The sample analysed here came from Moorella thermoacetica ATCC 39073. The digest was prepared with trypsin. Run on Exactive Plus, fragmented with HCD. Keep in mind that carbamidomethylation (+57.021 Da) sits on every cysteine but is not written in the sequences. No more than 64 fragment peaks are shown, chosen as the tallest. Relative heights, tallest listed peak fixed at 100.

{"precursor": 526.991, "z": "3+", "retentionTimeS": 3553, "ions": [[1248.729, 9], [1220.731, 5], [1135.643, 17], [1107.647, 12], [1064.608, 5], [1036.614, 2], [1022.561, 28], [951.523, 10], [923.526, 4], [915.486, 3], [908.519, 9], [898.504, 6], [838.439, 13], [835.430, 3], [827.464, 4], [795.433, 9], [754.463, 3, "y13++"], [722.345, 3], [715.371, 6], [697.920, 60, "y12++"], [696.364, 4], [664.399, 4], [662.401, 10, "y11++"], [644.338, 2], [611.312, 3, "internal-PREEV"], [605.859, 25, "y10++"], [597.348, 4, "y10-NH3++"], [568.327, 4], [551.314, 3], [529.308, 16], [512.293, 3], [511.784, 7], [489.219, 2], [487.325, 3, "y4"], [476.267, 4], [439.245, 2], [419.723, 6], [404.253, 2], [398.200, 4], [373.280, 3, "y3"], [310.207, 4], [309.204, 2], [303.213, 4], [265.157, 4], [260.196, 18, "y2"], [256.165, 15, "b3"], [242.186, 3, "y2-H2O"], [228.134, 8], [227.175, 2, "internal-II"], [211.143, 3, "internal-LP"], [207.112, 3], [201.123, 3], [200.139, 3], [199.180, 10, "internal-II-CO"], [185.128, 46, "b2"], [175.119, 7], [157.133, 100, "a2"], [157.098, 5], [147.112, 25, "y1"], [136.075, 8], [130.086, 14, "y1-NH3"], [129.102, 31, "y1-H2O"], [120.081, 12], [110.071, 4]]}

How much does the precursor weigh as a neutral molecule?
1577.951 Da, which is the difference m/z − 1.00728 multiplied by 3.

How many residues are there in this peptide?
Length: 14 residues.

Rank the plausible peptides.
ALALPREEVINIIK
Probability: 0.99
Further peaks fit a co-eluting peptide: GVAYLFLGSK (2+, m/z 527.80): b2 157.098, b3 228.134, y4 404.253, y5 551.314, y6 664.399, y7 827.464, y8 898.504